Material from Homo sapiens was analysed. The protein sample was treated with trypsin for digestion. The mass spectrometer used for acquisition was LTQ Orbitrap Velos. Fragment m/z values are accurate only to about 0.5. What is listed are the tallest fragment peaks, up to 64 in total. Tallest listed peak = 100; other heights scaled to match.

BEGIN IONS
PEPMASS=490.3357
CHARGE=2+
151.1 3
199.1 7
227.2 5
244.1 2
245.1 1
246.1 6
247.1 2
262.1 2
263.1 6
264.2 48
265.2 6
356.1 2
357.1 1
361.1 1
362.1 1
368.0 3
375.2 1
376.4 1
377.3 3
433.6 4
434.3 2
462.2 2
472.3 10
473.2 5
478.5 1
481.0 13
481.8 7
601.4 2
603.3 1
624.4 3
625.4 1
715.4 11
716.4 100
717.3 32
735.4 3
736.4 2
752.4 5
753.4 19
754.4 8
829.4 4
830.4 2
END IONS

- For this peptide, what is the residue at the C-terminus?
  K, that is, lysine.

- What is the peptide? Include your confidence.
  LIEK(+4)LDIK(+4)
Conf.: 99%

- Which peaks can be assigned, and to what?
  [(151.1, "y1"), (264.2, "y2"), (624.4, "y5"), (753.4, "y6"), (377.3, "y6^2+"), (227.2, "b2"), (601.4, "b5"), (716.4, "b6"), (829.4, "b7"), (246.1, "y2-H2O"), (735.4, "y6-H2O"), (199.1, "a2"), (481.0, "prec-H2O^2+"), (625.4, "y5 M+1"), (717.3, "b6 M+1"), (754.4, "y6 M+1"), (830.4, "b7 M+1")]